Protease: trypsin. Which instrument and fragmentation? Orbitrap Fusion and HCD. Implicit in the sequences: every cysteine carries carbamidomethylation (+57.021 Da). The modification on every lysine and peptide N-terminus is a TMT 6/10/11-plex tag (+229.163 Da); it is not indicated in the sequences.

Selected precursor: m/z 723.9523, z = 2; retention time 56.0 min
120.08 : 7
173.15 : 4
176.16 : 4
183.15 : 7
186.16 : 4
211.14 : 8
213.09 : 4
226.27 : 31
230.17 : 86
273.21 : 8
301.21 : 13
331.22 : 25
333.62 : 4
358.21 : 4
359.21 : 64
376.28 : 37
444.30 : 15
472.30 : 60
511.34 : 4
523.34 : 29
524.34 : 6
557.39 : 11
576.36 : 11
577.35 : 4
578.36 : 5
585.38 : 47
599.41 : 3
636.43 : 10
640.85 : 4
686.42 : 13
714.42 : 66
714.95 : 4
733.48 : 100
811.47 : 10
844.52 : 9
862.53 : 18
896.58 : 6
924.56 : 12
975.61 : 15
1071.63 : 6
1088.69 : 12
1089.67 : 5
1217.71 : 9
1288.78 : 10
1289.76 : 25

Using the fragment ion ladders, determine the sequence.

The precursor is at m/z 723.9523, its charge is 2+, and its neutral mass is 1445.890 Da.

y series read C-terminus first; origin at water plus a proton (19.018):
y1 376.28: +357.26 = K(+229.16)
y2 523.34: +147.06 = F
y3 636.43: +113.09 = L/I
y4 733.48: +97.05 = P
y6 975.61: +242.13 = a mass that would fit E + L/I
y7 1088.69: +113.08 = L/I
The last y ion falls 358.21 short of MH+, which corresponds to E with the terminal +229.16

b fragments, read from the N-terminus, starting with one proton (1.007):
b1 359.21: +358.20 = E with the terminal +229.16
b2 472.30: +113.09 = L/I
b3 585.38: +113.08 = L/I
b4 714.42: +129.04 = E
b5 811.47: +97.05 = P
b6 924.56: +113.09 = L/I
b7 1071.63: +147.07 = F
What remains between the final b ion and the whole peptide (MH+, less water)? 357.26 = K(+229.16)

Peptide match ELLEPLFK; calc. mass 1445.890 Da. These steps cannot tell L from I.

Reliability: 99%
Interpreted peaks:
immonium F: 120.08
internal PL-CO: 183.15
internal PL: 211.14
whole tag: 230.17
a1: 331.22
internal PLF: 358.21
b1: 359.21
y1: 376.28
a2: 444.30
b2: 472.30
y2: 523.34
a3: 557.39
b3: 585.38
y3: 636.43
a4: 686.42
b4: 714.42
prec-H2O^2+: 714.95
y4: 733.48
b5: 811.47
y5-H2O: 844.52
b6: 924.56
y6: 975.61
b7: 1071.63
y7: 1088.69